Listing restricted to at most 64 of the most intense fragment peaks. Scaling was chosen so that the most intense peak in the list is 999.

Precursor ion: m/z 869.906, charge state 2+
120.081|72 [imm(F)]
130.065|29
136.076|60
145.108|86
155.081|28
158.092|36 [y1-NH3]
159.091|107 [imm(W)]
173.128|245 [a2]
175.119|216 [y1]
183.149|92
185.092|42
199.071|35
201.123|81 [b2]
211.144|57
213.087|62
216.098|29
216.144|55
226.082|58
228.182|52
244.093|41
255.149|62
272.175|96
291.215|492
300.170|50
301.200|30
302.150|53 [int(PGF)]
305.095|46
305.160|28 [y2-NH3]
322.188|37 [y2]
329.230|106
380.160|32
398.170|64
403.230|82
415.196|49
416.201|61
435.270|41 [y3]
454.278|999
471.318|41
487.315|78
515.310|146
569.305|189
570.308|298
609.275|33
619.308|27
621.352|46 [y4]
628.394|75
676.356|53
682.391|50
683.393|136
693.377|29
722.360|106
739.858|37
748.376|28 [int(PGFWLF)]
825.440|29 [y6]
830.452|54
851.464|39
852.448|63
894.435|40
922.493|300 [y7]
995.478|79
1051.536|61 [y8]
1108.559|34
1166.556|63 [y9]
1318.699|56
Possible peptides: {"SLENEDEPGFWLFR": "99%"}
Modifications: none | Explained intensity: 24% | Cleavages seen: 9 of 13 | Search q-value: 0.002 | Measured neutral mass: 1737.797 Da

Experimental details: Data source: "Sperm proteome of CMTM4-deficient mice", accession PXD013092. The sample was taken from Mus musculus. The sample: material: sperm; itraq mix: Cmtm4 knockout and wild type. Digestion: trypsin. Acquisition was done on Q Exactive.